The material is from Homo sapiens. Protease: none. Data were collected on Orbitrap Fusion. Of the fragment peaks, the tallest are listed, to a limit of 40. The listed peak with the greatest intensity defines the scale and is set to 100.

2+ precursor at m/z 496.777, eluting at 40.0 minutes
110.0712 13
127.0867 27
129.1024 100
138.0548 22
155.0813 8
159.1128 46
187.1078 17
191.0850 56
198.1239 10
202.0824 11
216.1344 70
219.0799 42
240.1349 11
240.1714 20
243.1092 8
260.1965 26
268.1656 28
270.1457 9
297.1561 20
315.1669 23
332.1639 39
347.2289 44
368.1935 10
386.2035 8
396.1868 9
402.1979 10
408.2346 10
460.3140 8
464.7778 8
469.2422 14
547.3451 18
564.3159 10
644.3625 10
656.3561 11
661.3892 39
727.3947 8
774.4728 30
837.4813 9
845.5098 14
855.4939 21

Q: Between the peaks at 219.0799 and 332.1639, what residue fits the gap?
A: gap=113.0840; residue=leucine or isoleucine (L/I); residue mass=113.0841

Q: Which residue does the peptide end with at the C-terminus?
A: Leucine or isoleucine, written L/I.

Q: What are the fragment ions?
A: [(260.1965, "y2 +KL"), (347.2289, "y3 +S"), (460.3140, "y4 +I"), (547.3451, "y5 +S"), (661.3892, "y6 +N"), (774.4728, "y7 +I"), (845.5098, "y8 +A"), (219.0799, "b2 +M[+15.9949]A"), (332.1639, "b3 +I"), (644.3625, "y6-NH3"), (155.0813, "b2-CH4SO"), (268.1656, "b3-CH4SO"), (469.2422, "b5-CH4SO"), (191.0850, "a2"), (464.7778, "parent-CH4SO²⁺"), (297.1561, "INS-H2O internal"), (315.1669, "INS internal"), (386.2035, "AINS internal"), (402.1979, "NSIS internal")]

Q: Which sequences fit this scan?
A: M[+15.9949]AINSISKL (confidence 99%)

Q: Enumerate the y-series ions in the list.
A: y2, y3, y4, y5, y6, y7 and y8.

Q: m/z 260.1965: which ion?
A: mz=260.1965; ion=y2; description=the last 2 residues (KL), charge 1+